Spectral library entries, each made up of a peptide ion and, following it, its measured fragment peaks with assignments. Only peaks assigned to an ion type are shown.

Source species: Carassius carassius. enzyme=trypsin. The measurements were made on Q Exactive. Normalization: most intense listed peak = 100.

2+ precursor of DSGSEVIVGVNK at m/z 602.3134
> 857.502 28.3 <y8>
> 728.463 70.7 <y7>
> 629.397 75.3 <y6>
> 516.313 69.0 <y5>
> 458.152 20.1 <b5-H2O>
> 417.245 100.0 <y4>
> 360.225 16.5 <y3>
> 261.155 51.7 <y2>
> 244.129 9.6 <y2-NH3>
> 242.076 11.3 <b3-H2O>
> 217.082 14.4 <internal SE>
> 203.066 24.4 <b2>
> 185.055 15.0 <b2-H2O>
> 175.071 22.8 <a2>
Probability: 99%

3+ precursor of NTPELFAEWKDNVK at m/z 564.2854
> 1475.745 100.0 <y12>
> 1136.577 20.8 <y9>
> 989.507 26.5 <y8>
> 918.459 20.0 <y7>
> 789.422 51.5 <y6>
> 603.344 18.0 <y5>
> 558.278 18.3 <precursor-H2O^3>
> 475.250 37.9 <y4>
> 340.188 16.8 <internal PEL>
> 227.103 69.2 <internal PE>
> 216.097 18.8 <b2>
> 199.108 34.4 <internal TP>
> 188.103 39.1 <a2>
> 159.092 12.5 <W immonium>
Probability: 99%

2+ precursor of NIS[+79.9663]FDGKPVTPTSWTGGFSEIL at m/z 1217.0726
> 1873.919 16.9 <y18-H2O>
> 1776.911 18.6 <y17>
> 1694.769 14.0 <b15-NH3>
> 1395.678 36.7 <y13>
> 1294.635 100.0 <y12>
> 1139.503 12.4 <b10>
> 1041.534 86.6 <b10-H3PO4>
> 1038.478 12.0 <b9>
> 940.489 73.0 <b9-H3PO4>
> 937.945 28.5 <b18-H3PO4^2>
> 823.414 26.9 <y8>
> 744.371 74.9 <b7-H3PO4>
> 657.224 27.2 <b5>
> 616.273 14.5 <b6-H3PO4>
> 559.249 48.1 <b5-H3PO4>
> 444.223 24.7 <b4-H3PO4>
> 297.156 55.0 <b3-H3PO4>
> 245.186 11.9 <y2>
> 228.134 21.9 <b2>
> 217.082 23.9 <internal SE>
> 200.139 29.6 <a2>
Probability: 99%